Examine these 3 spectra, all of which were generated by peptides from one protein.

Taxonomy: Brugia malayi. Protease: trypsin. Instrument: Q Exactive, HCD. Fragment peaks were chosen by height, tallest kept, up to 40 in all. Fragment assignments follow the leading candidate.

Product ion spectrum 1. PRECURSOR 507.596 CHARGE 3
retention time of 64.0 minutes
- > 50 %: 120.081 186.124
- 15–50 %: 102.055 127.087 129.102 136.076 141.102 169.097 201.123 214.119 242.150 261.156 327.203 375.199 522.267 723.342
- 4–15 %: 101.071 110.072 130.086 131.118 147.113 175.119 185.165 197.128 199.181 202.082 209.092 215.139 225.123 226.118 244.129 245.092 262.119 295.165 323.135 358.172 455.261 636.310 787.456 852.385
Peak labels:
y1	147.11
y2	261.16
y3	375.20
y4	522.27
y5	636.31
y6	723.34
y7	852.39
b2	214.12
b3	327.20
b4	455.26
y1-H2O	129.10
y1-NH3	130.09
y2-NH3	244.13
y3-NH3	358.17
a2	186.12
internal-LT-H2O	197.13
internal-SN	202.08
internal-LT	215.14
internal-IQ	242.15
internal-NF	262.12
Q immonium	101.07
E immonium	102.06
F immonium	120.08
Potential peptides:
1) NVIQLTESNFNNK | confident

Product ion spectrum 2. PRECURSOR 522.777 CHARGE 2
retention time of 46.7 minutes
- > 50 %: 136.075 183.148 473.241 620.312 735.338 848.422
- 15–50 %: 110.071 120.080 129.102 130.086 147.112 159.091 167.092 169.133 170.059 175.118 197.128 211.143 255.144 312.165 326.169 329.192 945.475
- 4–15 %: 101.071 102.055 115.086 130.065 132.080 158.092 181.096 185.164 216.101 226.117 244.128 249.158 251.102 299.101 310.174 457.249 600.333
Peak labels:
y1	175.12
y3	329.19
y4	457.25
y5	620.31
y6	735.34
y7	848.42
y8	945.48
y8^2+	473.24
b2	197.13
y1-NH3	158.09
y2-NH3	255.14
y3-NH3	312.17
a2	169.13
internal-PL-CO	183.15
internal-PL	211.14
internal-PLD	326.17
Q immonium	101.07
Y immonium	136.08
Potential peptides:
1) VPLDYQGPR | confident

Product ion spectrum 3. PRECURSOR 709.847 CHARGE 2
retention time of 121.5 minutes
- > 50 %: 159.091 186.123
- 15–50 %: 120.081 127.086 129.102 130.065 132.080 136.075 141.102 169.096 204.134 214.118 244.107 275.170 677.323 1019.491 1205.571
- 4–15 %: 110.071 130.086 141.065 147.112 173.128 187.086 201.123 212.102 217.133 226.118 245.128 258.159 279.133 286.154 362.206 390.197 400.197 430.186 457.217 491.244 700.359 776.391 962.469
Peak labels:
y1	147.11
y2	204.13
y3	275.17
y4	390.20
y5	491.24
y6	677.32
y7	776.39
y8	962.47
y9	1019.49
y10	1205.57
b2	214.12
b3	400.20
b4	457.22
y1-H2O	129.10
y1-NH3	130.09
a2	186.12
internal-WG	244.11
internal-VW-CO	258.16
internal-VW	286.15
internal-WGW	430.19
W immonium	159.09
Potential peptides:
1) NVWGWVWTDAGK | confident

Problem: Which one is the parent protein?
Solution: Protein disulfide-isomerase A6 homolog (bma-pdi-6, A0A0H5S7C9).

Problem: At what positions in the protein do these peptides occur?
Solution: NVIQLTESNFNNK (22-34), VPLDYQGPR (106-114), NVWGWVWTDAGK (323-334).

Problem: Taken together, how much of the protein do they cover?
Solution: The sequence coverage is 34 of 435 residues, equal to 8%.